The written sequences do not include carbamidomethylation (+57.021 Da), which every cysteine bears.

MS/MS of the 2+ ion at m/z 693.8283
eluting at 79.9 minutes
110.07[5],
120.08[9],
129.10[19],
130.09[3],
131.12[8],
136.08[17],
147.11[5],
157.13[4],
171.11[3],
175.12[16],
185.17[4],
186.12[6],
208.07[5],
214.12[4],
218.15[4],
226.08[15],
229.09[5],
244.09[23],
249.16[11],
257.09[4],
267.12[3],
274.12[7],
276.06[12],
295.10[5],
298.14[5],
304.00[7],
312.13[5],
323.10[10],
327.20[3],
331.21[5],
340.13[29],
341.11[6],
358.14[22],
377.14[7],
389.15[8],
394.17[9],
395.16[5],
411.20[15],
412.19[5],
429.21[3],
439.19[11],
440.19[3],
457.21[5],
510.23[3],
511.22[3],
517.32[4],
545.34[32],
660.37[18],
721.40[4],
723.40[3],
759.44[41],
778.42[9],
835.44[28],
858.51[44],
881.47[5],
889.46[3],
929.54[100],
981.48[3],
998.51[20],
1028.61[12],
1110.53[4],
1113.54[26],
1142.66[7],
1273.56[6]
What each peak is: y1 +R 175.12; y7 721.40; y8 +G 778.42; y9 +G 835.44; y10 +Y 998.51; y11 +D 1113.54; y12 +C 1273.56; b2 +IC 274.12; b3 +D 389.15; y10-NH3 981.48; imm. F 120.08; imm. Y 136.08
Match: ICDYGGGFGTLAR (99%)
Chemical formula: C60H91N17O19S
Theoretical neutral mass: 1385.6398 Da
Precursor error: +1.6 ppm
Cleavages seen: 7 of 12
Source protein: Rhodanese domain-containing protein (HCBAA847_0639, A0AAI8MLT0)
Residues: 100-112
Observed mass: 1385.642 Da
Order taken from the database: G7-A12

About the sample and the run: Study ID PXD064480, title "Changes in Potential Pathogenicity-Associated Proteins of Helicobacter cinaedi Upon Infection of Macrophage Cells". The sample was obtained from Helicobacter cinaedi CCUG 18818 = ATCC BAA-847. Enzyme: trypsin. Source instrument: Q Exactive HF.